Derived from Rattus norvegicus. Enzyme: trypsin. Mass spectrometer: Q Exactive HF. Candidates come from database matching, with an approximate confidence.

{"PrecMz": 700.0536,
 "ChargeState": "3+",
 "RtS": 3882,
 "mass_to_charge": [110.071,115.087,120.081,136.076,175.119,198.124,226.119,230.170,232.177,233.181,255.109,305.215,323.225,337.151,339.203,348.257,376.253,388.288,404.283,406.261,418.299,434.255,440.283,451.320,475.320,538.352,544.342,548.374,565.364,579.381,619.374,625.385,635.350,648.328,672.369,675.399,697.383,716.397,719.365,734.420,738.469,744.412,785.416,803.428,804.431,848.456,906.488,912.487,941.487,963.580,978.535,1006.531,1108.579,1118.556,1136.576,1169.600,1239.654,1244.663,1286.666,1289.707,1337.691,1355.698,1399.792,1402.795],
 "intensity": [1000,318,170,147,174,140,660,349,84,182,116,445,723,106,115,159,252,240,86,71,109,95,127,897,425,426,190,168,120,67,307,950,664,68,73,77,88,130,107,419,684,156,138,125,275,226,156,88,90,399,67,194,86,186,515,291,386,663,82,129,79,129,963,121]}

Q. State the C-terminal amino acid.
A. Lysine, symbol K.

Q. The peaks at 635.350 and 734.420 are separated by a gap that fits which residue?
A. gap=99.070; residue=valine (V); residue mass=99.068

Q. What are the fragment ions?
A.
- 451.320: y1 +K(+304.21)
- 538.352: y2 +S
- 625.385: y3 +S
- 738.469: y4 +L
- 963.580: y6 +PQ
- 376.253: b1 +(+304.21)-A
- 475.320: b2 +V
- 635.350: b3 +C(+57.02)
- 734.420: b4 +V
- 848.456: b5 +N
- 1006.531: b7 +GT
- 1118.556: b8-NH3
- 348.257: a1
- 978.535: a7
- 339.203: internal PQL
- 305.215: cleaved tag

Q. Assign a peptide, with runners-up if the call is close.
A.
- (+304.21)-AVC(+57.02)VNGTEPQLSSK(+304.21), almost certain, 99%

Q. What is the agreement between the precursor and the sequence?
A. We calculate m/z 700.0535, so the error is +0.2 ppm.

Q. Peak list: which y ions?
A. y1, y2, y3, y4 and y6.

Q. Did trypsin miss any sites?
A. The peptide contains none.